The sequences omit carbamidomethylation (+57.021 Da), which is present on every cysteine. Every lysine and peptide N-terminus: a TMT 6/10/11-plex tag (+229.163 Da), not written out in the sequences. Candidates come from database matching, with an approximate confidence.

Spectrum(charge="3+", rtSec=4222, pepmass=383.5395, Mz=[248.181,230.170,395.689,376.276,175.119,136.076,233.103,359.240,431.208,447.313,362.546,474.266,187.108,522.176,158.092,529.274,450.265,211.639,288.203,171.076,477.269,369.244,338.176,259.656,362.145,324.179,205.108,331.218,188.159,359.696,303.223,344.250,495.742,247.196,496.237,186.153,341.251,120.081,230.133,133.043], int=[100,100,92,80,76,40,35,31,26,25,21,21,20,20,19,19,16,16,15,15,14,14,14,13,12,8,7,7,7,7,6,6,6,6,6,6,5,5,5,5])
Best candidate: RCEDALR
How sure: 0.95
Other possibilities: none in contention
Formula: C43[13C]4H82N15[15N]O15S | Calculated monoisotopic mass: 1147.5971 Da | Share of listed intensity explained: 44% | Cleavages seen: 4 of 6 | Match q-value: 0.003 | From protein: Dedicator of cytokinesis protein 7 (DOCK7, Q96N67) | Taxon: Homo sapiens | Neutral mass: 1147.597 Da | Order taken from the database: R1-E3
Assignments: 133.043 = imm C(cam), 158.092 = y1-NH3, 175.119 = y1, 230.170 = whole tag, 288.203 = y2, 338.176 = b3(2+), 359.240 = y3, 395.689 = b4(2+), 431.208 = b5(2+), 474.266 = y4, 529.274 = b2-NH3

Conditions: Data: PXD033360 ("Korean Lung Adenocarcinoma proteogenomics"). Organism(s): Homo sapiens. Sample conditions: material: lung tissue; clinical group: never-smoker lung adenocarcinoma without EGFR or ALK alteration; extract: tryptic peptides, high-pH reversed-phase fraction, global proteome; fraction: 14. Protease for the digest: trypsin. How were the spectra acquired? On Q Exactive, using HCD.